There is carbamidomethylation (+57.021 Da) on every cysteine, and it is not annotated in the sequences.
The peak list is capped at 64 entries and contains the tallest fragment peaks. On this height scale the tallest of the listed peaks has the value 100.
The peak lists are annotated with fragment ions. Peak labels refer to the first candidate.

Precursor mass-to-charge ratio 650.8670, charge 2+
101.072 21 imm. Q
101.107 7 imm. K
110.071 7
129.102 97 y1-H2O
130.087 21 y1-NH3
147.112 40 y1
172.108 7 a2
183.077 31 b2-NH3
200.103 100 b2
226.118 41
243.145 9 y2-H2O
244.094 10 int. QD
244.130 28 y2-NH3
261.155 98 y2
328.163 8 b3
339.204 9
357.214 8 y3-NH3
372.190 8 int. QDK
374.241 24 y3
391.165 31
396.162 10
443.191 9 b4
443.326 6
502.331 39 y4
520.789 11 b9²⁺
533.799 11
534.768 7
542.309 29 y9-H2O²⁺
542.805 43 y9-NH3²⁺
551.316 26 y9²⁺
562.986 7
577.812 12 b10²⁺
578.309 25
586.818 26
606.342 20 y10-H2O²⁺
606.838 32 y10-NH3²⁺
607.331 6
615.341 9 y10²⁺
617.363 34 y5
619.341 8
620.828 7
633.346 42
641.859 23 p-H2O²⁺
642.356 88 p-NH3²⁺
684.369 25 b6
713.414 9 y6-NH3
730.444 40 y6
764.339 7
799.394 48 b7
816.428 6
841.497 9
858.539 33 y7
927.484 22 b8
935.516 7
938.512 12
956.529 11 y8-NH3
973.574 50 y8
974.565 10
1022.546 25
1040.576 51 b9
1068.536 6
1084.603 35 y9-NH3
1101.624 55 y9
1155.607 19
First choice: AQQDKLDKINK
Posterior probability: 99%
PTMs: none | Molecular formula: C55H97N17O19 | Intensity explained: 79% | Protein match: Structural maintenance of chromosomes protein 4 (SMC4, Q9NTJ3) | Measured neutral mass: 1299.719 Da | Order taken from the database: none

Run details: The analysed material came from Homo sapiens. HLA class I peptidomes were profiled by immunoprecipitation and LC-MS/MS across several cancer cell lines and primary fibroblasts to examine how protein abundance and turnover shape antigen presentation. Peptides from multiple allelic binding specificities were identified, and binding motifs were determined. Sample conditions: strain: SUP-B15; material: cells; extract: HLA class I bound peptides (immunoprecipitation); method: Q Exactive. The technique used to fragment the peptides was HCD.